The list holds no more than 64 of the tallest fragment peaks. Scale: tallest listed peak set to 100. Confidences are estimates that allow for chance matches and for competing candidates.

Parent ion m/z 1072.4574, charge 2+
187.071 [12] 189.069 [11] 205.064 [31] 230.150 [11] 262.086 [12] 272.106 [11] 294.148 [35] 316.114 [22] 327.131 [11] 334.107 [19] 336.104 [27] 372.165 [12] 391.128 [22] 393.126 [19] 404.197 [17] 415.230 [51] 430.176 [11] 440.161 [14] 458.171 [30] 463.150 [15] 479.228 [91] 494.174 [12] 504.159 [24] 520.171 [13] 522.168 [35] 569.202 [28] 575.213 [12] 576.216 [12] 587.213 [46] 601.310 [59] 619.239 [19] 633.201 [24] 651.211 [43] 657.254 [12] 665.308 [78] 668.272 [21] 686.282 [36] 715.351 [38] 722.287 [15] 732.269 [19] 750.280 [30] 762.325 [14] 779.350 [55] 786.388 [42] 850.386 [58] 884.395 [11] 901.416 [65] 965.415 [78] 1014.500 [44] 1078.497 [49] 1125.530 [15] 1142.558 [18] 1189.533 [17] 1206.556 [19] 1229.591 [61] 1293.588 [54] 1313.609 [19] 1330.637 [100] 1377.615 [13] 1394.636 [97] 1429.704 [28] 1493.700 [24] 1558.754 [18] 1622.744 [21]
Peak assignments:
187.07  internal GE
189.07  internal GM
205.06  b2+
230.15  y2-CH4SO+
272.11  b3-CH4SO+
294.15  y2+
316.11  internal GEE
336.10  b3+
372.17  internal ANW
393.13  b4+
404.20  y3-H2O+
415.23  y4-CH4SO+
458.17  b5-CH4SO+
479.23  y4+
494.17  a5+
504.16  b5-H2O+
522.17  b5+
587.21  b6-CH4SO+
601.31  y5-CH4SO+
633.20  b6-H2O+
651.21  b6+
665.31  y5+
686.28  b7-CH4SO+
715.35  y6-CH4SO+
722.29  a7+
732.27  b7-H2O+
750.28  b7+
762.33  y6-NH3+
779.35  y6+
786.39  y7-CH4SO+
850.39  y7+
901.42  y8-CH4SO+
965.42  y8+
1014.50  y9-CH4SO+
1078.50  y9+
1142.56  y10-CH4SO+
1189.53  y10-NH3+
1206.56  y10+
1229.59  y11-CH4SO+
1293.59  y11+
1330.64  y12-CH4SO+
1377.62  y12-NH3+
1394.64  y12+
1429.70  y13-CH4SO+
1493.70  y13+
1558.75  y14-CH4SO+
1622.74  y14+
Peptide: M[Oxidation]GMGEEVTSQIDANWGQM[Oxidation]K, probability 0.95
Chemical formula: C87H138N24O33S3 | Calculated mass: 2142.9020 Da | Matched intensity: 87% | Precursor neutral mass: 2142.900 Da | Residues the ladder does not order: M1-G2, G16-Q17, M18-K19

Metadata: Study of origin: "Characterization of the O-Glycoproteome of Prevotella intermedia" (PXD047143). The sample analysed here came from Prevotella intermedia ATCC 25611 = DSM 20706. Recorded for this sample: strain: ATCC 25611. Cleaved with trypsin. Acquisition instrument: Orbitrap Fusion Lumos.